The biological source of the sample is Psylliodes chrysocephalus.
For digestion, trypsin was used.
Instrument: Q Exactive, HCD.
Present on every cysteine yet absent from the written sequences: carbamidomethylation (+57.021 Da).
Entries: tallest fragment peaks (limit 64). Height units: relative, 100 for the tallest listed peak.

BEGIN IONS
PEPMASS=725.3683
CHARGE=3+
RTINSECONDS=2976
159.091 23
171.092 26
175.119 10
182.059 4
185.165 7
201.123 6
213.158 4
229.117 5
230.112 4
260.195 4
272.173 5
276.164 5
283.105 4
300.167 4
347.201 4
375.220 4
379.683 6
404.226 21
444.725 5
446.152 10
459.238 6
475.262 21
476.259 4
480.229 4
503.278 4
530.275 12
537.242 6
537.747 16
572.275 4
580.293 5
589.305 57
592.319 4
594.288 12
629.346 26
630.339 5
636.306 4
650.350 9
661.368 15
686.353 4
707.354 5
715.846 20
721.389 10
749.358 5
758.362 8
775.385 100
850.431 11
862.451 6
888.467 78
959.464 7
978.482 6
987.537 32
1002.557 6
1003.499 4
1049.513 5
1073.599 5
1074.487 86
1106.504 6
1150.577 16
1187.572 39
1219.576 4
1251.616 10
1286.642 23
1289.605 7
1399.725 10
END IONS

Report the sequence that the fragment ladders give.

Given a precursor m/z of 725.3683 and a charge of 3+, the neutral mass equals 2173.083 Da.

For the y series, read from the C-terminus and start from water plus a proton (19.018):
y1 175.119: +156.101 = R
y2 276.164: +101.045 = T
y3 347.201: +71.037 = A
y4 404.226: +57.025 = G
y5 475.262: +71.036 = A
y6 589.305: +114.043 = N
y7 775.385: +186.080 = W
y8 888.467: +113.082 = L/I
y9 987.537: +99.070 = V
The gap from the last y ion to the whole peptide (MH+) is 1186.55, which corresponds to unidentified residues

b ions in order from the N-terminus, measured from a proton (1.007):
b ion 459.238: +458.231 = unidentified residues
b ion 530.275: +71.037 = A
b ion 629.346: +99.071 = V
b ion 959.464: +330.118 = unidentified residues
b ion 1074.487: +115.023 = D
b ion 1187.572: +113.085 = L/I
b ion 1286.642: +99.070 = V
b ion 1399.725: +113.083 = L/I

Partial sequence: [gap 458.231]AV[gap 330.118]DLVLWNAGATR. Read L as L or I.

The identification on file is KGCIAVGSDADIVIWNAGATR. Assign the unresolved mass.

- KGC(+57.02)I: calculated 458.231, observed 458.231
- GSDA: calculated 330.118, observed 330.118
The whole peptide comes to 2173.095 Da, against 2173.083 measured.

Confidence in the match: good
What each peak is:
159.09,immonium W
175.12,y1+
185.17,internal IV-CO
201.12,internal DI-CO
213.16,internal IV
229.12,internal DI
230.11,internal GAT
276.16,y2+
347.20,y3+
379.68,y7-NH3++
404.23,y4+
459.24,b4+
475.26,y5+
480.23,b10++
530.28,b5+
537.75,b11++
572.28,y6-NH3+
589.31,y6+
594.29,b12++
629.35,b6+
758.36,y7-NH3+
775.39,y7+
850.43,b16++
888.47,y8+
959.46,b10+
987.54,y9+
1074.49,b11+
1187.57,b12+
1286.64,b13+
1399.73,b14+